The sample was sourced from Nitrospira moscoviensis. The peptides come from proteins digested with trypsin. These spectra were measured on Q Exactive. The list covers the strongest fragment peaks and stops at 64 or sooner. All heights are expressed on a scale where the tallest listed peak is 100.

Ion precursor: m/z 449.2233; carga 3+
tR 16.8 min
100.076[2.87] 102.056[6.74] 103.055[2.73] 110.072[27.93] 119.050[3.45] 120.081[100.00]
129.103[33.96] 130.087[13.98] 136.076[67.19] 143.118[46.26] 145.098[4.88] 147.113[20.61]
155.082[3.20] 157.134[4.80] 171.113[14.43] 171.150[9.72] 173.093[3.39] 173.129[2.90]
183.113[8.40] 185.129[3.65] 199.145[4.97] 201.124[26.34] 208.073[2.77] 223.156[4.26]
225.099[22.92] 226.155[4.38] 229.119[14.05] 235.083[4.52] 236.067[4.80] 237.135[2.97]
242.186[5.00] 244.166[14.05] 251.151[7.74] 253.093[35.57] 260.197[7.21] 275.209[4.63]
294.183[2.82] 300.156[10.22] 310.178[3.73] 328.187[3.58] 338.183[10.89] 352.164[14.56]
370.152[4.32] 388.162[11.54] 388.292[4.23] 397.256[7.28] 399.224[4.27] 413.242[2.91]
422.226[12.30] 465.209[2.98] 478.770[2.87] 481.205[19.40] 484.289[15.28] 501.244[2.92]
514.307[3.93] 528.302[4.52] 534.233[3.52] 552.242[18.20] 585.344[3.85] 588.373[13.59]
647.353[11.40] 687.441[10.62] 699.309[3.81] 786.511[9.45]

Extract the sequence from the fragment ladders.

The 3+ precursor ion, m/z 449.2233, has neutral mass 1344.648 Da.

Stepping through the y ions from the C-terminus, beginning from water plus a proton (19.018):
y1 147.113: +128.095 = K
y2 260.197: +113.084 = L/I
y3 397.256: +137.059 = H
y4 484.289: +87.033 = S
y5 647.353: +163.064 = Y
Delta mass, final y ion to intact peptide (MH+): 698.30 = residues left unassigned

Reading from the N-terminal end, the b series starts at a proton (1.007):
b2 253.093: +252.086 = a mass that would fit D + H
b3 352.164: +99.071 = V
b4 481.205: +129.041 = E
b5 552.242: +71.037 = A
b6 699.309: +147.067 = F

Partial sequence: [252.086 Da]VEAFYSHLK. L is written for L/I.

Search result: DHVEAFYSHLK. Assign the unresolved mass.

252.086 Da is DH, whose residues add up to 252.086.
The whole peptide comes to 1344.646 Da, against 1344.648 measured.

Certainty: almost certain, 99%
Peak assignments: y1 (147.11), y2 (260.20), y3 (397.26), y4 (484.29), y5 (647.35), b2 (253.09), b3 (352.16), b4 (481.21), b5 (552.24), b6 (699.31), y1-H2O (129.10), y1-NH3 (130.09), y2-H2O (242.19), b2-H2O (235.08), b5-H2O (534.23), a2 (225.10), int VE-CO (201.12), int HL-CO (223.16), int VE (229.12), int HV (237.14), int HL (251.15), int VEA (300.16), int SHL (338.18), int YSH-H2O (370.15), int YSH (388.16), int YSHL (501.24), E immonium (102.06), H immonium (110.07), F immonium (120.08), Y immonium (136.08)